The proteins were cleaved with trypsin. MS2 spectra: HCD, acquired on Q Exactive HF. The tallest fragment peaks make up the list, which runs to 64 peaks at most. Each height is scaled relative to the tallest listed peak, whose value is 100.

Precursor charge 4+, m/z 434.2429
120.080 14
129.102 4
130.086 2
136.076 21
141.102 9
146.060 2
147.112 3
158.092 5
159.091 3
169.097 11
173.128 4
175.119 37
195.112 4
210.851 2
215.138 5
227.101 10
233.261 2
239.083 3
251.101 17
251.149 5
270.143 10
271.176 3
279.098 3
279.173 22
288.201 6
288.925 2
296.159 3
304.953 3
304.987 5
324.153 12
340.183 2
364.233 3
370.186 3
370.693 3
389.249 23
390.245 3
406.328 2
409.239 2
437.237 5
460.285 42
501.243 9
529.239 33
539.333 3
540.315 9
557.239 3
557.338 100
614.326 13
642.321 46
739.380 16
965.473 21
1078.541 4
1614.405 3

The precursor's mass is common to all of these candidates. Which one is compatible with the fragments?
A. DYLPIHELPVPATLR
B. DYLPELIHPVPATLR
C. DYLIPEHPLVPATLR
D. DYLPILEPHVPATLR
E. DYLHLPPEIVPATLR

Answer: E (DYLHLPPEIVPATLR). Series b and y, matched ions: 11 for A, 9 for B, 10 for C, 9 for D and 14 for E.

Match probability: 99%
Peaks accounted for: 557.34 y5+; 642.32 b5+; 460.29 y4+; 175.12 y1+; 529.24 b4+; 389.25 y3+; 279.17 y5++; 136.08 imm Y; 965.47 b8+; 251.10 a2+; 739.38 b6+; 614.33 a5+; 324.15 int(PPE); 169.10 int(PA); 270.14 int(PAT); 227.10 int(PE); 540.32 y14+++; 141.10 int(PA-CO); 501.24 a4+; 288.20 y2+; 437.24 int(LPPE); 251.15 int(LH); 158.09 y1-NH3+; 215.14 int(TL); 1078.54 b9+; 195.11 int(PP); 279.10 b2+; 539.33 y5-H2O+; 364.23 int(LHL); 370.19 b6++; 271.18 y2-NH3+; 340.18 int(PEI)